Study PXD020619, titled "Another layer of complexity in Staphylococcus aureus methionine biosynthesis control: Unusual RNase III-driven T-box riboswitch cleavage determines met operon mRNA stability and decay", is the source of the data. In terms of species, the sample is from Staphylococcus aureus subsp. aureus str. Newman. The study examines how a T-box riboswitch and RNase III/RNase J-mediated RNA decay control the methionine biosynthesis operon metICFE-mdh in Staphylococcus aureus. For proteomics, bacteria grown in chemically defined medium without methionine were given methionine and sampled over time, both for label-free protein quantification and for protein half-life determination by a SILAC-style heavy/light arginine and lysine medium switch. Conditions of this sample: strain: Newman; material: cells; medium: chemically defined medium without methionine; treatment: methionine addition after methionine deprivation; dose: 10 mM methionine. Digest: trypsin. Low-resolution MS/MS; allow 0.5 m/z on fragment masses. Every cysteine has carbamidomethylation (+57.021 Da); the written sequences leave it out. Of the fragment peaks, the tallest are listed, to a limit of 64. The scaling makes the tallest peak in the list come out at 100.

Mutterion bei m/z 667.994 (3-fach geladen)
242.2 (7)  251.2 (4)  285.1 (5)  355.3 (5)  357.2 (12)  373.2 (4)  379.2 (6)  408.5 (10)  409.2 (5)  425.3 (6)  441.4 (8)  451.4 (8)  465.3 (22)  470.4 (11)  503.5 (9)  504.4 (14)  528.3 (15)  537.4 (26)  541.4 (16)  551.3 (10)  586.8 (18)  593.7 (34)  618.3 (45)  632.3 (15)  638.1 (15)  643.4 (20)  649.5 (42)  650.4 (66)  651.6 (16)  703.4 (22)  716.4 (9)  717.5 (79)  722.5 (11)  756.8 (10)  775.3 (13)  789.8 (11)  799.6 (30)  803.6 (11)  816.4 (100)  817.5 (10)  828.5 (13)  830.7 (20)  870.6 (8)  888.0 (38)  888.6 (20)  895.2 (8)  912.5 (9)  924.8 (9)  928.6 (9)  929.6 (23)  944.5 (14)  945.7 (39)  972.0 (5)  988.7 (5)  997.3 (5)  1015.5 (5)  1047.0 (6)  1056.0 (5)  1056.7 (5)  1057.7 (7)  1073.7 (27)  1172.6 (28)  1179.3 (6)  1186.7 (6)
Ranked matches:
1. CNEVEAIIQDIVNDFSK(+8), probability 0.99
Elemental formula: C79[13C]6H136N20[15N]2O31S | Calculated monoisotopic mass: 2000.9605 Da | Precursor neutral mass: 2000.960 Da | Order not shown by the fragments: C1-E5, D14-F15
Interpreted peaks: y2 242.2, y4 504.4, y5 618.3, y6 717.5, y7 830.7, y8 945.7, y9 1073.7, y9^2 537.4, y10 1186.7, y10^2 593.7, y11^2 650.4, b5 632.3, b6 703.4, b7 816.4, b8 929.6, b8^2 465.3, b9 1057.7, b10 1172.6, b10^2 586.8, b11^2 643.4, b16^2 924.8, y9-H2O^2 528.3, y16-H2O^2 or b8-NH3 912.5, b7 iso1 817.5